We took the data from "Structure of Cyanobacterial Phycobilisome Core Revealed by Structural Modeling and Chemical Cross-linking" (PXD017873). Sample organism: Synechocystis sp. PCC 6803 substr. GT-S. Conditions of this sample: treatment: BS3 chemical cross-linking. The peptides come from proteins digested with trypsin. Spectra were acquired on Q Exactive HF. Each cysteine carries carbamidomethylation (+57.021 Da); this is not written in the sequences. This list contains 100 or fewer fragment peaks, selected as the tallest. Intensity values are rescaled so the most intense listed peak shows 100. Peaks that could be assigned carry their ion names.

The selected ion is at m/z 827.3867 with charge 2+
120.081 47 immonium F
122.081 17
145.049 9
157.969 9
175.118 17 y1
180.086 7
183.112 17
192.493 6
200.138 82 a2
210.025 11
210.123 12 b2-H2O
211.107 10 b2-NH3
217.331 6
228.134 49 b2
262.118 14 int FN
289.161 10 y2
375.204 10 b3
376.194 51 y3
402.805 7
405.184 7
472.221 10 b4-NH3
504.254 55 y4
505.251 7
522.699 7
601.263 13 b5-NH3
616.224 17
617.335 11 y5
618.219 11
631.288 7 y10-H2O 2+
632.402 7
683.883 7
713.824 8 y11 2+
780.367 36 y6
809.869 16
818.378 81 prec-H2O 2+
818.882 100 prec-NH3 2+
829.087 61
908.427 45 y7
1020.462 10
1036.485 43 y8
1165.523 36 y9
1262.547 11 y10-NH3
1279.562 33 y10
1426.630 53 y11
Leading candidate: QVFNEQQM(diox)IQSNR [very likely]
Chemical formula: C67H108N22O25S | Monoisotopic mass: 1652.7577 Da | Protein: Photosystem I-associated linker protein CpcL (cpcL, P74625) | Taxon: Synechocystis sp. | Order not fixed by the main ion series: Q1-V2